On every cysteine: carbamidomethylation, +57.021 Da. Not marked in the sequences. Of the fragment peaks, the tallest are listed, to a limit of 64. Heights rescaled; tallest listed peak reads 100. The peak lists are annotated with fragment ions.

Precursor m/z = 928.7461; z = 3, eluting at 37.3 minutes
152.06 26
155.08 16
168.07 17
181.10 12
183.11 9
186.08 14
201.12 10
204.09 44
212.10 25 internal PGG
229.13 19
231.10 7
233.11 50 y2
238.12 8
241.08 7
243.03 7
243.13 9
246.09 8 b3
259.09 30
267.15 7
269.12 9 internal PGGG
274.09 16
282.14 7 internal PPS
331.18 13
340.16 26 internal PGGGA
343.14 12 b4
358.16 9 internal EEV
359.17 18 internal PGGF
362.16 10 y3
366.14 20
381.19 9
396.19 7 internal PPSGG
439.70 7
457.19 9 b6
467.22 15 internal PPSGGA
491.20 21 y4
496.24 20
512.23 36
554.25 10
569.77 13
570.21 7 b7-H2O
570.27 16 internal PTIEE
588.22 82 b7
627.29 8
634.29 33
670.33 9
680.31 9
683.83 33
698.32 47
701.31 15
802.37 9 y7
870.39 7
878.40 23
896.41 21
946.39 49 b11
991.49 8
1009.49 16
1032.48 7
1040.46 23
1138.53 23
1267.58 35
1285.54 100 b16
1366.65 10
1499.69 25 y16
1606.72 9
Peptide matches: {"GGMPGGMPGGFPGGGAPPSGGASSGPTIEEVD": "very likely"}
Modified residues: none | Elemental formula: C117H178N32O43S2 | Precursor mass error: -0.1 ppm | Matched intensity: 42% | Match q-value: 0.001 | Neutral mass: 2783.216 Da | Stretches of unproven order: G1-M3, P8-F11, P12-A16, P17-G25, P26-I28, V31-D32

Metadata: Digested with trypsin. Tandem mass spectra were obtained by HCD.